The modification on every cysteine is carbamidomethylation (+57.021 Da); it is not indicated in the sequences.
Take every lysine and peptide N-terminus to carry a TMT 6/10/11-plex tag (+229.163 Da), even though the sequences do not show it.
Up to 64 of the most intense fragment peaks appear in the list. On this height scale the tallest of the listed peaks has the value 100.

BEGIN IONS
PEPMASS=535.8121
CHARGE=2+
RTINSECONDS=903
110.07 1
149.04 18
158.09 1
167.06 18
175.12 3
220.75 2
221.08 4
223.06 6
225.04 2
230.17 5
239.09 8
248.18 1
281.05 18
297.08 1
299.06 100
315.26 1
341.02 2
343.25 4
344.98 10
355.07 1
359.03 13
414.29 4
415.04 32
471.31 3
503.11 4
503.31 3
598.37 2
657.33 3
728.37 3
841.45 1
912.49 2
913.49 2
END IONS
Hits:
  LAPSPSGGR, 75%
Peak labels: 175.12 [y1], 657.33 [y7], 728.37 [y8], 343.25 [b1], 414.29 [b2], 598.37 [b4], 158.09 [y1-NH3], 315.26 [a1], 230.17 [cleaved tag]

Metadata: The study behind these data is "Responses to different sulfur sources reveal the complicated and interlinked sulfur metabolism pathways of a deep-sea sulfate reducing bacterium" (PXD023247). The sample is from Oceanidesulfovibrio marinus. Sample details: run type: fraction series; strain: CS1; material: cells. Proteins were cut into peptides with trypsin. Instrument: Q Exactive Plus (fragmentation by HCD).